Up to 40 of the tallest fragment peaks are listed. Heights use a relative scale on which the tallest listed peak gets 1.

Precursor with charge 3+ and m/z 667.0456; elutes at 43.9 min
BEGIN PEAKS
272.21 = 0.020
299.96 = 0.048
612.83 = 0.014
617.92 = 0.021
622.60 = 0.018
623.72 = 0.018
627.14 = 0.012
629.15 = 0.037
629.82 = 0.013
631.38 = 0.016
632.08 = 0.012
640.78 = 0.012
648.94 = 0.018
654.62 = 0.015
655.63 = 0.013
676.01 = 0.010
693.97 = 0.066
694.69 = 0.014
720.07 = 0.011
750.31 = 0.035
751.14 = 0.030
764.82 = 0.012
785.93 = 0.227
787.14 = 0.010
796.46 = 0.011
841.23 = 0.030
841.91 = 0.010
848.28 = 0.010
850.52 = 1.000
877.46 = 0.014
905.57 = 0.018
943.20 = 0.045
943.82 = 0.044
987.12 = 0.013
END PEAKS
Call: IWEALPVVTVETTVDKAK
Confidence: 0.90
Molecular formula: C92H151N21O28 | Theoretical neutral mass: 1998.1037 Da | Precursor mass error: +5.6 ppm | Intensity explained: 75% | Bonds covered: 5 of 17 | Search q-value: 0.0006 | Source protein: Alanine--tRNA ligase (alaS, A0A2T5IR94) | Protein positions: 625-642 | Precursor neutral mass: 1998.115 Da
What each peak is:
m/z 299.96: b(2)
m/z 693.97: y(13)^2
m/z 750.31: y(14)^2
m/z 785.93: y(15)^2
m/z 850.52: y(16)^2
m/z 943.82: y(17)^2

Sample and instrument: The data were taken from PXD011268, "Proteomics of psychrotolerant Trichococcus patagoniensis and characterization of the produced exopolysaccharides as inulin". The origin of the sample is Trichococcus patagoniensis. Sample conditions: strain: DSM 18806T; material: cells; treatment: growth at 30 °C; extract: French press lysate, in-gel tryptic digest; fraction: gel slice a. The digest was prepared with trypsin. Spectra were acquired by CID fragmentation; the instrument was LTQ Orbitrap. Expect fragment mass errors of up to 0.5 m/z.